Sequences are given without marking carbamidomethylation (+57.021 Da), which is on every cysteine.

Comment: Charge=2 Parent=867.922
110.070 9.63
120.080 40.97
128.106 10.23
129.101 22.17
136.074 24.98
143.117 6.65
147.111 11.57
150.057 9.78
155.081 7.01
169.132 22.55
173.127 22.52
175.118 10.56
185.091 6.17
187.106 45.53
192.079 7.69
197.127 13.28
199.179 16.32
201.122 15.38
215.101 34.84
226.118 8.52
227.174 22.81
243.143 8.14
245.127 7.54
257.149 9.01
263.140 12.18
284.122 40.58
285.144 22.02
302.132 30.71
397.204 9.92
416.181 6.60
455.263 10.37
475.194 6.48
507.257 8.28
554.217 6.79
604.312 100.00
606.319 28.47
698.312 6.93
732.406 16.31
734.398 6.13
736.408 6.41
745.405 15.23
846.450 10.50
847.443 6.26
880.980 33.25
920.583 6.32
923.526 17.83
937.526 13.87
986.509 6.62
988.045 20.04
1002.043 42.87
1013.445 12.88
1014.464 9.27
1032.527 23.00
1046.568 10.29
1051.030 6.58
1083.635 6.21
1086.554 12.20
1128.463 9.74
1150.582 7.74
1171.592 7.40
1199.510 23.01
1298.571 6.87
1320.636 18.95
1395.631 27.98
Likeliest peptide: DVSLGGCSLNKPPFLM (90%)
Chemical formula: C76H123N19O23S2
Calculated monoisotopic mass: 1733.8481 Da
Bonds covered: 10 of 15
Neutral mass: 1733.829 Da
Peptide ends: one end was not made by the enzyme
Order not shown by the fragments: D1-V2, G5-C7, S8-L9, P13-F14
Fragment ions: y1+ 150.057, y2+ 263.140, y4+ 507.257, y5+ 604.312, y6+ 732.406, y7+ 846.450, y9+ 1046.568, y12+ 1320.636, b2+ 215.101, b3+ 302.132, b3-H2O+ 284.122, b4-H2O+ 397.204, a2+ 187.106, PPFL internal 455.263, CSLN internal 475.194, Imm-F 120.080

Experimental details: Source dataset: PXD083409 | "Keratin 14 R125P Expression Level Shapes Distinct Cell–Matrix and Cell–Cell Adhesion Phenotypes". Derived from Homo sapiens. Sample conditions: material: integrin adhesion complexes from keratinocytes; time: 72 h culture; extract: DTBP-crosslinked integrin adhesion complex isolation, in-gel trypsin digestion. The peptides come from proteins digested with trypsin. The data come from Q Exactive HF.